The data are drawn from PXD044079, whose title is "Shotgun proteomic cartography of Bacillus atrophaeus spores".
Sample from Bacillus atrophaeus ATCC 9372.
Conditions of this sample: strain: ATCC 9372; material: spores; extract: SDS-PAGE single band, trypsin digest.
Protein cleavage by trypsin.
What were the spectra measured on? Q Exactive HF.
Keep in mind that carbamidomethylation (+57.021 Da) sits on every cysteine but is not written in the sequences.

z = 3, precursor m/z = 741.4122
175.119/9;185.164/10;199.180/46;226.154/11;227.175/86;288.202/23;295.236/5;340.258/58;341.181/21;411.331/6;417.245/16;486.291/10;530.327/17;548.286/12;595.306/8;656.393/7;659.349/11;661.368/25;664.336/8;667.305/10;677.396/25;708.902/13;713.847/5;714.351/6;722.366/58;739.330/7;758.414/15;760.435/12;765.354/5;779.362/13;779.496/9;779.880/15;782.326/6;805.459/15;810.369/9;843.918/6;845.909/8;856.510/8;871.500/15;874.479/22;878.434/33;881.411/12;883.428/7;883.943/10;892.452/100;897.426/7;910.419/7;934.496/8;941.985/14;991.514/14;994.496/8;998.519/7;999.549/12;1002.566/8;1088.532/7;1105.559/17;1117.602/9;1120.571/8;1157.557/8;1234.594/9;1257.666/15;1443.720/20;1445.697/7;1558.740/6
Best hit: LLLVPKDPNDDKNVIMEIR (confident, 99%)
Modifications: none
Formula: C98H168N26O30S
Precursor mass error: +0.3 ppm
Intensity explained: 61%
Backbone bonds with an ion: 15 of 18
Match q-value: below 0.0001
From protein: Peptide chain release factor 1 (prfA, A0ABM5M258)
Organism: Bacillus atrophaeus
Observed mass: 2221.215 Da
What each peak is:
mz,ion
892.452,y15++
227.175,b2
722.366,y12++
340.258,b3
199.180,a2
661.368,y5
288.202,y2
874.479,y7
341.181,internal PKD
1443.720,y12
417.245,y3
779.880,y13++
941.985,y16++
760.435,y6
548.286,y4
226.154,internal PK
883.943,y15-NH3++
667.305,internal PKDPND
779.496,b7
1117.602,y9
175.119,y1
1002.566,y8
998.519,y17++
843.918,y14++
714.351,y12-NH3++ M+1
1558.740,y13
713.847,y12-NH3++